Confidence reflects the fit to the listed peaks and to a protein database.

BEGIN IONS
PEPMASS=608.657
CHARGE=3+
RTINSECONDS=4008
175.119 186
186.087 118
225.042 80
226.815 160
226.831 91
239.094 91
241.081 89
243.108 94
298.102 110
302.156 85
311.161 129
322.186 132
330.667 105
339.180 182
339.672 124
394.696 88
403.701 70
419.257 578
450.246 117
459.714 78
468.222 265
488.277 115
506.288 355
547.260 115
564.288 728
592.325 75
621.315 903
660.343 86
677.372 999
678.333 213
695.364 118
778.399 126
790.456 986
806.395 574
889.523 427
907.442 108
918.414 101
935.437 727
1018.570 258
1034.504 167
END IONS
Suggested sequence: [TMTpro]-NSDGQEVLLNQFR
Posterior probability: 99%
Mods: a TMTpro tag on the N-terminus | Monoisotopic mass: 1822.9498 Da | Bond coverage: 12 of 12 | Protein match: Iron-sulfur cluster-binding protein (Bd2614, Q6MK02) | Residues: 365-377 | Neutral mass: 1822.949 Da
Peak labels:
  175.119 y1
  186.087 int(GQ)
  243.108 int(NQ)
  322.186 y2
  419.257 b1
  450.246 y3
  488.277 b2-H2O
  506.288 b2
  547.260 y4-NH3
  564.288 y4
  621.315 b3
  660.343 y5-NH3
  677.372 y5
  678.333 b4
  778.399 a5
  790.456 y6
  806.395 b5
  889.523 y7
  907.442 a6
  918.414 b6-NH3
  935.437 b6
  1018.570 y8
  1034.504 b7

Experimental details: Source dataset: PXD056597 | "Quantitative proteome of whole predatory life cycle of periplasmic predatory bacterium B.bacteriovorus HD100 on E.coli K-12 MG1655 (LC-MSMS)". The sample is from Bdellovibrio bacteriovorus HD100. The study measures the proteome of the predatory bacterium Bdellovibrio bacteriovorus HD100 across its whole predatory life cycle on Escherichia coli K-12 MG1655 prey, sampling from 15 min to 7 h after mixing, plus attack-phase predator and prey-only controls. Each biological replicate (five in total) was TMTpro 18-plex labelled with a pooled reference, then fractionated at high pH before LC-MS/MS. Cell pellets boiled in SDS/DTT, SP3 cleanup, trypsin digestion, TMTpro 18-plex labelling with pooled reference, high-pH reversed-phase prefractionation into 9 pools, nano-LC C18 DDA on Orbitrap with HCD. Digestion was done with trypsin. Acquisition was done on Orbitrap Fusion Lumos.